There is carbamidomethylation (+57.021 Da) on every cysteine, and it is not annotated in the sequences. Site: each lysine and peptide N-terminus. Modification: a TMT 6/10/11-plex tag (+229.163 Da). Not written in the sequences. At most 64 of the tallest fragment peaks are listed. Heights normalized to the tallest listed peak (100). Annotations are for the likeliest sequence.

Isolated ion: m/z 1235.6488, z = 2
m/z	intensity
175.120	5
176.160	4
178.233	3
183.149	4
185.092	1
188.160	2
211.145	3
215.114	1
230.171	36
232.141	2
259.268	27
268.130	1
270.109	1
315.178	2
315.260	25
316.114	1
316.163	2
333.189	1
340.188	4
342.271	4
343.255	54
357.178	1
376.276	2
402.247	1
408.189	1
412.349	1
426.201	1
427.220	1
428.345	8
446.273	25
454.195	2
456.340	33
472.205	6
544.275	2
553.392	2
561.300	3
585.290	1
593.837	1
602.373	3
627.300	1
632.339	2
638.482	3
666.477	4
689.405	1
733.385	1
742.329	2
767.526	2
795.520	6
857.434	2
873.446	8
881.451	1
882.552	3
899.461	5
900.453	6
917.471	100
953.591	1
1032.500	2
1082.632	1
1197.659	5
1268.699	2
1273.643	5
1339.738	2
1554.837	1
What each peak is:
* 175.120 = y1
* 232.141 = y2
* 333.189 = y3
* 446.273 = y4
* 561.300 = y5
* 632.339 = y6
* 733.385 = y7
* 917.471 = y9
* 1032.500 = y10
* 1273.643 = y13
* 343.255 = b1
* 456.340 = b2
* 553.392 = b3
* 666.477 = b4
* 795.520 = b5
* 882.552 = b6
* 953.591 = b7
* 1082.632 = b8
* 1197.659 = b9
* 1268.699 = b10
* 1339.738 = b11
* 215.114 = y2-NH3
* 315.178 = y3-H2O
* 316.163 = y3-NH3
* 544.275 = y5-NH3
* 899.461 = y9-H2O
* 315.260 = a1
* 428.345 = a2
* 638.482 = a4
* 767.526 = a5
* 183.149 = int LP-CO
* 185.092 = int PS
* 211.145 = int LP
* 316.114 = int AED
* 340.188 = int PLE
* 357.178 = int DAAV
* 427.220 = int PLES
* 472.205 = int PSTAD
* 585.290 = int PSTADL
* 627.300 = int PLESAE
* 230.171 = tag ion
Candidate sequences:
1. LLPLESAEDAAVDPSTADLTGR, probability 99%
Molecular formula: C103[13C]4H177N26[15N]O39; Monoisotopic mass: 2469.2802 Da; Intensity explained: 83%; Backbone bonds with an ion: 20 of 21; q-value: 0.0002; Observed mass: 2469.283 Da; Order taken from the database: P14-S15

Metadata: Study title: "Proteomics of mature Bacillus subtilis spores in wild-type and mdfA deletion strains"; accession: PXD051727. Sampled organism(s): Bacillus subtilis PY79. Sample conditions: strain: PY79; material: mature spores; extract: high pH reversed-phase peptide fraction; fraction: 1. Proteolysis: trypsin. Tandem mass spectra were obtained on Orbitrap Fusion.